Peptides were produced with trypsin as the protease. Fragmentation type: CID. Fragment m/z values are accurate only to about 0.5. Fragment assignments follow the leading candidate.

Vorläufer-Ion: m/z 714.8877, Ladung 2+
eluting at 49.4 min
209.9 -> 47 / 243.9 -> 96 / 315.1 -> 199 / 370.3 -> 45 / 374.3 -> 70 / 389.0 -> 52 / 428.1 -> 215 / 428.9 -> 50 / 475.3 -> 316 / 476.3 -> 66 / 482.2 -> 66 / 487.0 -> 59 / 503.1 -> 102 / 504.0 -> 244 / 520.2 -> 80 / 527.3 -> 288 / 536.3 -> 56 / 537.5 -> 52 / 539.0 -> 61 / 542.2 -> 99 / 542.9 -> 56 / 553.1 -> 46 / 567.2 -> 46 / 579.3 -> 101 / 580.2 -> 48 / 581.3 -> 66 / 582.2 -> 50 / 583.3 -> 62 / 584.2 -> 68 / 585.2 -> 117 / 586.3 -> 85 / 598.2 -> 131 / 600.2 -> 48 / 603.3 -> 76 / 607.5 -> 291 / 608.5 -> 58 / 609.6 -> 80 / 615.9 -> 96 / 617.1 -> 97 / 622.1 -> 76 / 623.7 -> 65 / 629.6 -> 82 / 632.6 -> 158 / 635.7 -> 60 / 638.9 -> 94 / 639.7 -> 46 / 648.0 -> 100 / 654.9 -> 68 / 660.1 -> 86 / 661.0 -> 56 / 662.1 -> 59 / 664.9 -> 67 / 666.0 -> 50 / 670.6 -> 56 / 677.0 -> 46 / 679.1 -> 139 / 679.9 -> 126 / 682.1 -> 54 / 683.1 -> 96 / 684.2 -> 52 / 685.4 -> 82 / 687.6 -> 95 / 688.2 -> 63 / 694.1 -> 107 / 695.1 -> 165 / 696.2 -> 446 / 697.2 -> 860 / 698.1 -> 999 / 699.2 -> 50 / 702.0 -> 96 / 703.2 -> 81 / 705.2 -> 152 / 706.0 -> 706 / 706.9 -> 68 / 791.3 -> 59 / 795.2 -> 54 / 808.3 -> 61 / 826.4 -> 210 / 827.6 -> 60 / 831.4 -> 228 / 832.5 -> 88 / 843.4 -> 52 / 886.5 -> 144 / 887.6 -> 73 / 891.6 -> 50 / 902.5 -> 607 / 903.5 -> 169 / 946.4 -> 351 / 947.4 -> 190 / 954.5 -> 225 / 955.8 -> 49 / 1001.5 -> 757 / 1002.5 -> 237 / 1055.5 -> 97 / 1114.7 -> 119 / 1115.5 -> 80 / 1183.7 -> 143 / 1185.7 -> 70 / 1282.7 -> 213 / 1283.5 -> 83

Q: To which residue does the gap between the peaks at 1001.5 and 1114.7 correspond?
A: The residue matching the gap of 113.2 is leucine or isoleucine (L/I), residue mass 113.1.

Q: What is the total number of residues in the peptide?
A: The peptide is 13 residues long.

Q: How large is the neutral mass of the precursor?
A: Taking the proton mass 1.00728 off the m/z and then multiplying by 2 gives 1427.761 Da.

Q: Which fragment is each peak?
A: 374.3 is y3, 475.3 is y4, 603.3 is y5, 831.4 is y7, 902.5 is y8, 1001.5 is y9, 1114.7 is y10, 1185.7 is y11, 243.9 is b2, 315.1 is b3, 428.1 is b4, 527.3 is b5, 598.2 is b6, 826.4 is b8, 954.5 is b9, 1055.5 is b10, 1183.7 is b11, 1282.7 is b12, 581.3 is b6-NH3, 696.2 is b7-NH3, 808.3 is b8-H2O, 706.0 is precursor-H2O 2+, 428.9 is b4 M+1, 476.3 is y4 M+1, 827.6 is b8 M+1, 832.5 is y7 M+1, 903.5 is y8 M+1, 1002.5 is y9 M+1, 1115.5 is y10 M+1, 1283.5 is b12 M+1

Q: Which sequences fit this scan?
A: NEAIVADLQTQVK
ID confidence: confident, 99%

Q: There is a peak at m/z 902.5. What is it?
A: At m/z 902.5: y8, corresponding to the last 8 residues (ADLQTQVK), charge 1+.

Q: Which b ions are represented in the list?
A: b2, b3, b4, b5, b6, b8, b9, b10, b11 and b12.